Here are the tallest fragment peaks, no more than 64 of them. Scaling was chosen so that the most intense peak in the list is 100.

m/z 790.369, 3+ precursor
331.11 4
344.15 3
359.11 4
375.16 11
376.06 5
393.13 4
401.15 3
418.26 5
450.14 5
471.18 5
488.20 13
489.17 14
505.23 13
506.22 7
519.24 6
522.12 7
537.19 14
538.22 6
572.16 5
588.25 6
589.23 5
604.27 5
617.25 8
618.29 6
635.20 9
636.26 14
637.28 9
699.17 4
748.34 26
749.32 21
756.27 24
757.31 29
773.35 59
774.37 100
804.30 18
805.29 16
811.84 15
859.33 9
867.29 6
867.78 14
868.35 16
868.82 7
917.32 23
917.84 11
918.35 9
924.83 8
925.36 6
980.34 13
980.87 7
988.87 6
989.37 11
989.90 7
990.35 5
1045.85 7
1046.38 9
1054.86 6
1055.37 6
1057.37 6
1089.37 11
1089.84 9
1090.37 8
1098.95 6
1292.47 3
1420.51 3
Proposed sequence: no confident match
Precursor neutral mass: 2368.085 Da

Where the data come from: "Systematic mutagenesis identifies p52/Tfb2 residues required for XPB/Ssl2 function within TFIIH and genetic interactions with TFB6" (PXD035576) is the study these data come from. Sample organism: Saccharomyces cerevisiae. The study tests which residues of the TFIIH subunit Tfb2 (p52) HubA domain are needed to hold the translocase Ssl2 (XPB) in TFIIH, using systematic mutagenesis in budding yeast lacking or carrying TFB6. The sample: material: Rad3-protein A immunoprecipitate (TFIIH) from whole-cell extract; medium: CSM minus leucine; extract: IgG pull-down, TEV elution, trypsin digest. The enzyme used for digestion was trypsin. The spectra were recorded on Orbitrap Eclipse. Fragment m/z values are accurate only to about 0.5.